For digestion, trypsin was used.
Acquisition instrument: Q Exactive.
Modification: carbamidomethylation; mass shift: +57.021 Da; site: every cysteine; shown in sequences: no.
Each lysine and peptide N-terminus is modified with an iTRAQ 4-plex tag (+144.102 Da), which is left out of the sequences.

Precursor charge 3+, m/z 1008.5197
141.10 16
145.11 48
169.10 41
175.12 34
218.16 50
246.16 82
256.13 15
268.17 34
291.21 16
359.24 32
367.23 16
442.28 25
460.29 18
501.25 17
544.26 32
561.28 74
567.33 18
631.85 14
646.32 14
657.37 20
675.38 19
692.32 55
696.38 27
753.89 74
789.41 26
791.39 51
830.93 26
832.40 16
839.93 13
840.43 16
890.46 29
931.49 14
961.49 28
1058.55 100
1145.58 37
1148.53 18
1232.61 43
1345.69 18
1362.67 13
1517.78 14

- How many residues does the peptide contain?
  It has 25 residues.

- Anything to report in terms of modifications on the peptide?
  None.

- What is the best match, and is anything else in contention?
  TITSQWKEEDATLSSPAVVMPTMGR
Probability correct: 99%

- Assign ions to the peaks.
  1058.55 (y10), 246.16 (b1), 753.89 (b10²⁺), 561.28 (y5), 692.32 (y6), 791.39 (y7), 218.16 (a1), 145.11 (tag ion), 1232.61 (y12), 169.10 (PA internal), 1145.58 (y11), 268.17 (PAV internal), 175.12 (y1), 544.26 (y5-NH3), 359.24 (b2), 890.46 (y8), 961.49 (y9), 696.38 (b9²⁺), 789.41 (b11²⁺), 830.93 (b12-H2O²⁺), 442.28 (b3-H2O), 657.37 (b5-H2O), 675.38 (b5), 460.29 (b3), 567.33 (b7²⁺), 1345.69 (y13), 141.10 (PA-CO internal), 840.43 (b12²⁺ isotope), 367.23 (PAVV internal), 256.13 (SPA internal), 646.32 (KEED internal), 1517.78 (y15), 631.85 (b8²⁺), 839.93 (b12²⁺)

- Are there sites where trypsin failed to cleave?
  Number missed: 1, directly after K7.

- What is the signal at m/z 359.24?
  Ion: b2. m/z: 359.24. Corresponds to the first 2 residues (TI), charge 1+.